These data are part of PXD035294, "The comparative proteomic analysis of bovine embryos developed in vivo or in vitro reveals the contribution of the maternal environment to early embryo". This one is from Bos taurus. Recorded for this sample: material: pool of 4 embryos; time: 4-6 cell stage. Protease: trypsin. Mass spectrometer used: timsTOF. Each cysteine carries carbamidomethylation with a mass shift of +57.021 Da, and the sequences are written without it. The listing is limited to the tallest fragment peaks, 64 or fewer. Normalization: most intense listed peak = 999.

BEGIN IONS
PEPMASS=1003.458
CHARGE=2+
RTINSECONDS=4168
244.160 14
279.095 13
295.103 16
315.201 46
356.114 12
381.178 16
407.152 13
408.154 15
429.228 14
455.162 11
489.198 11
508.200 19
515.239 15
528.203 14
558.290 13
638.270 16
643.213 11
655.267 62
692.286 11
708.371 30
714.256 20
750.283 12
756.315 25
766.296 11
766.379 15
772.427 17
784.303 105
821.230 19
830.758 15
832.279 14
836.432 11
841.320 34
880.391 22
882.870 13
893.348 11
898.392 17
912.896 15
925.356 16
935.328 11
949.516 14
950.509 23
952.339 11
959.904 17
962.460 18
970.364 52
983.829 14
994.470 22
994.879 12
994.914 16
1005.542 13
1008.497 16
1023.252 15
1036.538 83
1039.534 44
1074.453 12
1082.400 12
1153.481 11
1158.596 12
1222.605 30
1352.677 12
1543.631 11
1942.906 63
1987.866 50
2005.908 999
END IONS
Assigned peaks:
* 244.160 = y(2)
* 315.201 = y(3)
* 407.152 = internal-YDQ
* 508.200 = internal-TYDQ
* 655.267 = b(5)
* 708.371 = y(6)
* 756.315 = a(6)
* 766.296 = b(6)-18
* 772.427 = y(7)-64
* 784.303 = b(6)
* 836.432 = y(7)
* 841.320 = b(7)
* 949.516 = y(8)
* 970.364 = b(8)
* 994.470 = precursor-18^2+
* 1036.538 = y(9)
* 1153.481 = b(10)-17
* 1222.605 = y(11)
* 2005.908 = precursor
Candidate: FTYDQEGESLQM(ox)FVAPK (0.99)
Formula: C90H132N20O30S
Calculated monoisotopic mass: 2004.9139 Da
Cleavages seen: 9 of 16
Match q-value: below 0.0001
From protein: Sad1 and UNC84 domain containing 1 (SUN1, A0AAA9TPL0)
Protein positions: 848-864
Taxon: Bos taurus
Neutral mass: 2004.901 Da
Residues whose order the peaks leave open: F1-Q5, M12-V14, P16-K17